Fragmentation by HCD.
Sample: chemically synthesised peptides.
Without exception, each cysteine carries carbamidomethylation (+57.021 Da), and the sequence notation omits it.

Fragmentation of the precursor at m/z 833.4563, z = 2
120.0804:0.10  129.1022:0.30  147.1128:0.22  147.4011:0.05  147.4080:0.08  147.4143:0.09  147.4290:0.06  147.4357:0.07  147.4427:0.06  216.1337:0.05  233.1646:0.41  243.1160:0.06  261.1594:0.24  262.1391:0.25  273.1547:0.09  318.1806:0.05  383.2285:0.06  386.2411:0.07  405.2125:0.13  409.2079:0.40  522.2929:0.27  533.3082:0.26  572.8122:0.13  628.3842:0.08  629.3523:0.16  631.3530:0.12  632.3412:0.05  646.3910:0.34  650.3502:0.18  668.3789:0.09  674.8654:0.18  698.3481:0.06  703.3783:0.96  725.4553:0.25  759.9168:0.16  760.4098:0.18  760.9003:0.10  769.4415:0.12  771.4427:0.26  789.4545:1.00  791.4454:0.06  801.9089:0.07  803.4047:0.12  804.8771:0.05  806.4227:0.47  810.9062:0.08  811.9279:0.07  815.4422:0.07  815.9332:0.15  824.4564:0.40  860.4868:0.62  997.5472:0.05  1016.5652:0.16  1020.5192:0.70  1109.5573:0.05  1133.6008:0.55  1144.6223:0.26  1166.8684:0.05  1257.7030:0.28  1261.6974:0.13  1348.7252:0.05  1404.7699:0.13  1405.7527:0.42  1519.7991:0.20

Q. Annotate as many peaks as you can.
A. 703.3783 (y_12++), 1020.5192 (y_8), 860.4868 (y_7), 1133.6008 (y_9), 806.4227 (b_7), 1405.7527 (y_12), 233.1646 (a_2), 409.2079 (y_3), 824.4564 (parent-H2O++), 646.3910 (b_6), 129.1022 (y_1-H2O), 1257.7030 (b_11), 522.2929 (y_4), 1144.6223 (b_10), 533.3082 (b_5), 262.1391 (y_2), 261.1594 (b_2), 147.1128 (y_1), 1519.7991 (b_13), 674.8654 (y_11++), 650.3502 (y_5), 1016.5652 (b_9), 759.9168 (y_13++), 629.3523 (b_11++), 1404.7699 (b_12), 572.8122 (b_10++), 1261.6974 (y_10), 405.2125 (b_4), 631.3530 (y_10++), 120.0804 (immonium F), 273.1547 (int GSK), 628.3842 (b_6-H2O), 386.2411 (int IGSK), 318.1806 (b_3), 1348.7252 (y_11), 216.1337 (int SK), 632.3412 (y_5-H2O)

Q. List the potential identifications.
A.
1) FIGSKLCPLQIFDK 0.99

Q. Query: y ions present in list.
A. y1, y2, y3, y4, y5, y7, y8, y9, y10, y11, y12 and y13.